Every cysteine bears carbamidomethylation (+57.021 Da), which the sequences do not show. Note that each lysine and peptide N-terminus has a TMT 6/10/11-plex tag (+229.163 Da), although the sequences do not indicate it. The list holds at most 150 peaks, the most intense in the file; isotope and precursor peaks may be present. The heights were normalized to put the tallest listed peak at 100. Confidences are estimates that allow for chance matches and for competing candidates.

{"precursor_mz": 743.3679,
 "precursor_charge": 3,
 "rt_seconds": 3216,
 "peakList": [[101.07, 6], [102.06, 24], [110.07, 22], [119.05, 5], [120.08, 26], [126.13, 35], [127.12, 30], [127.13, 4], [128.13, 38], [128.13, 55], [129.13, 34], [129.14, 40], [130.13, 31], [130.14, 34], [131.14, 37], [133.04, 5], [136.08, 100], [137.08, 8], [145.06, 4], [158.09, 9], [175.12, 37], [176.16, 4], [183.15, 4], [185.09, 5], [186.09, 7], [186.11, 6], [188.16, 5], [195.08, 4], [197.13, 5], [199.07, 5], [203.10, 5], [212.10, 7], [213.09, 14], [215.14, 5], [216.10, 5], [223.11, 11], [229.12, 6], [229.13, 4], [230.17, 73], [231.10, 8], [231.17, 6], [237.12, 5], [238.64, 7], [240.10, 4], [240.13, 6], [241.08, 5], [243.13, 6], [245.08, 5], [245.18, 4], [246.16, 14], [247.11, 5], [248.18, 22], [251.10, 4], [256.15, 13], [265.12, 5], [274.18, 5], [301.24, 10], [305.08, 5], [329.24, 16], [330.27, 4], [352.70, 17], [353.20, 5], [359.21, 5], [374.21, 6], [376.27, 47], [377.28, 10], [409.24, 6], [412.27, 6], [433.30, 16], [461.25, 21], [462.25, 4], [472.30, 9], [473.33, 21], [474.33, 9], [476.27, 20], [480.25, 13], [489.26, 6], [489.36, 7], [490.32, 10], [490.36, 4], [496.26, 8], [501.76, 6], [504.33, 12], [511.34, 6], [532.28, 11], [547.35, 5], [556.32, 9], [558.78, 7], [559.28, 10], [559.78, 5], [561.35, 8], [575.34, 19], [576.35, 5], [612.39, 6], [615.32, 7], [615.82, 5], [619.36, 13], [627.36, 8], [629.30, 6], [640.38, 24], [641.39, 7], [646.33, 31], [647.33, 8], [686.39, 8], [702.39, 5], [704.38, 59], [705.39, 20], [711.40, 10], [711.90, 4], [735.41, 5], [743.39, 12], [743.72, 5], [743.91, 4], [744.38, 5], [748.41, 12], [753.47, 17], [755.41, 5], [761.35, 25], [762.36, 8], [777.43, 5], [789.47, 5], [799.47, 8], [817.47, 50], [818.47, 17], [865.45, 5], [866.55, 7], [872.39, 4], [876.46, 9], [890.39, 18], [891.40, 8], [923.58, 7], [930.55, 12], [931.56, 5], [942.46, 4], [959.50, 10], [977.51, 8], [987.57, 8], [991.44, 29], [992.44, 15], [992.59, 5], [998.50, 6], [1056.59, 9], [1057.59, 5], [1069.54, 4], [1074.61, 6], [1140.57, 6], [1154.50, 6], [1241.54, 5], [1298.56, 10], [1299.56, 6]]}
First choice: VM[+15.9949]VELLGSYTEDNASQAR
Posterior probability: 99%
Monoisotopic mass: 2227.0994 Da
Explained intensity: 68%
Bond coverage: 17 of 17
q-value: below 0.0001
Precursor neutral mass: 2227.082 Da
Order taken from the database: none
Marked peaks:
- 175.12: y1 +R
- 246.16: y2 +A
- 374.21: y3 +Q
- 461.25: y4 +S
- 532.28: y5 +A
- 646.33: y6 +N
- 761.35: y7 +D
- 890.39: y8 +E
- 991.44: y9 +T
- 1154.50: y10 +Y
- 1241.54: y11 +S
- 1298.56: y12 +G
- 329.24: b1 +V
- 476.27: b2 +M[+15.9949]
- 575.34: b3 +V
- 704.38: b4 +E
- 817.47: b5 +L
- 930.55: b6 +L
- 987.57: b7 +G
- 1074.61: b8 +S
- 158.09: y1-NH3
- 229.13: y2-NH3
- 629.30: y6-NH3
- 872.39: y8-H2O
- 412.27: b2-CH4SO
- 511.34: b3-CH4SO
- 640.38: b4-CH4SO
- 753.47: b5-CH4SO
- 866.55: b6-CH4SO
- 923.58: b7-CH4SO
- 1056.59: b8-H2O
- 301.24: a1
- 547.35: a3
- 789.47: a5
- 145.06: GS internal
- 186.09: NA internal
- 203.10: TE-CO internal
- 213.09: TE-H2O internal
- 215.14: EL-CO internal
- 216.10: SQ internal
- 223.11: SY-CO internal
- 229.12: VE internal
- 231.10: TE internal
- 237.12: YT-CO internal
- 243.13: EL internal
- 245.08: ED internal
- 247.11: YT-H2O internal
- 251.10: SY internal
- 265.12: YT internal
- 101.07: Q immonium
- 102.06: E immonium
- 136.08: Y immonium
- 230.17: cleaved tag
- 126.13: reporter
- 127.12: reporter
- 127.13: reporter
- 128.13: reporter
- 128.13: reporter
- 129.13: reporter
- 129.14: reporter
- 130.13: reporter
- 130.14: reporter
- 131.14: reporter
- 137.08: Y immonium M+1
- 231.17: cleaved tag M+1
- 462.25: y4 M+1
- 576.35: b3 M+1
- 641.39: b4-CH4SO M+1
- 647.33: y6 M+1
- 705.39: b4 M+1
- 762.36: y7 M+1
- 818.47: b5 M+1
- 891.40: y8 M+1
- 931.56: b6 M+1
- 992.44: y9 M+1
- 1057.59: b8-H2O M+1
- 1299.56: y12 M+1

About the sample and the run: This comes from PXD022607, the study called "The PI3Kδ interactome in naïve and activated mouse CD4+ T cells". Origin (species): Mus musculus. Digestion was done with trypsin. Note that the data were acquired on Q Exactive Plus with HCD fragmentation.